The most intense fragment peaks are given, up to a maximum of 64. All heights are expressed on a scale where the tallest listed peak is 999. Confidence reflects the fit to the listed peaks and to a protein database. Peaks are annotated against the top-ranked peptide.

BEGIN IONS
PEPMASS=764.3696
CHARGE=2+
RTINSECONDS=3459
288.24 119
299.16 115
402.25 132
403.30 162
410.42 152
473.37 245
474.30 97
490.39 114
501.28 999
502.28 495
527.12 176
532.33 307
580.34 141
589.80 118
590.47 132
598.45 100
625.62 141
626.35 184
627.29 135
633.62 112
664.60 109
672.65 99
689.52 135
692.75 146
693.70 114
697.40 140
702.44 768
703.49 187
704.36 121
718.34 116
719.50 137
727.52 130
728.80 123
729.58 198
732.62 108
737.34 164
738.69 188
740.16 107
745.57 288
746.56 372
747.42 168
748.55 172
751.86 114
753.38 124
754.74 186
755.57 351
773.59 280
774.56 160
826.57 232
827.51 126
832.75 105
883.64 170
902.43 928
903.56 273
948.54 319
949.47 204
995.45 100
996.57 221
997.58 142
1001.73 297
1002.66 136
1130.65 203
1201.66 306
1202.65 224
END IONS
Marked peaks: y9 2+ 501.28 | y8 902.43 | y6 702.44 | prec-H2O 2+ 755.57 | y4 532.33 | y11 1201.66 | y9 1001.73 | y7 773.59 | y8 iso1 903.56 | b7 826.57 | y11 iso1 1202.65 | b9 996.57 | y10 1130.65 | y6 iso1 703.49 | b5 626.35 | b4 527.12 | b8 883.64 | b6-H2O 737.34 | y3 403.30 | y7 iso1 774.56 | b9 iso1 997.58 | y9 iso1 1002.66 | b7 iso1 827.51 | y2 288.24 | a2 299.16 | a5 598.45
Proposed peptide: YYAEVEAGIEDLR, 99%
Modified residues: none | Theoretical neutral mass: 1526.7253 Da | Mass error: -0.4 ppm | Cleavages seen: 10 of 12 | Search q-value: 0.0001 | From protein: Exocyst complex component 2 (Exoc2, Q9D4H1) | Precursor neutral mass: 1526.725 Da

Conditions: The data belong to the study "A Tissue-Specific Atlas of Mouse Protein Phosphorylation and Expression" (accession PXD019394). This sample is of Mus musculus origin. Conditions of this sample: run type: fraction series; material: brain; extract: whole proteome, in-gel tryptic digest; fraction: 5. Protease used: trypsin. The measurements used LTQ Orbitrap as the mass spectrometer and CID for fragmentation. Low-resolution MS/MS; allow 0.5 m/z on fragment masses.